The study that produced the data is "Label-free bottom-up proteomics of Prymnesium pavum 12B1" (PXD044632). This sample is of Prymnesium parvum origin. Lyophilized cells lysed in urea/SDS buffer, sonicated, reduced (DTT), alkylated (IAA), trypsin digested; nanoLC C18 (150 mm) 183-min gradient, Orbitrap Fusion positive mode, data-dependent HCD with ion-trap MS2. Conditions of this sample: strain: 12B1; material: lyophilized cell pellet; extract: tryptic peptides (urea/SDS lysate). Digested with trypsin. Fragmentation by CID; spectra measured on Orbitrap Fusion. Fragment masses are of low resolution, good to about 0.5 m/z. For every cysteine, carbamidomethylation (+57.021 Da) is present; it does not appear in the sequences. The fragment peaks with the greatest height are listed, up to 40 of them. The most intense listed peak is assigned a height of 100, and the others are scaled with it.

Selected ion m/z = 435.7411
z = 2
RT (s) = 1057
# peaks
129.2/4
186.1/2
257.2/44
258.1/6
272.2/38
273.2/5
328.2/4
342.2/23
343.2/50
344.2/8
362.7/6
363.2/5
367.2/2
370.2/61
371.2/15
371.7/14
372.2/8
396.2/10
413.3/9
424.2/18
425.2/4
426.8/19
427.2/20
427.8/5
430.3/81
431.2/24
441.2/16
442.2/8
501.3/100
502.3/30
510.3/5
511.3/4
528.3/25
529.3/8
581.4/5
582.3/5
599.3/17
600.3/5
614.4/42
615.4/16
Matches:
#1 QLQSAAPR (confidence 80%)
#2 QLQASAPR (confidence 10%)
#3 QQLSAAPR (confidence 5%)
The peaks leave doubt about the order of one residue pair.
Neutral mass: 869.468 Da
Peaks accounted for (top candidate):
mz,ion
272.2,y2
343.2,y3
501.3,y5
371.7,y7++
370.2,b3
528.3,b5
599.3,b6
396.2,y4-H2O
510.3,b5-H2O
581.4,b6-H2O
342.2,a3
426.8,parent-H2O++
371.2,b3 M+1
502.3,y5 M+1
529.3,b5 M+1
600.3,b6 M+1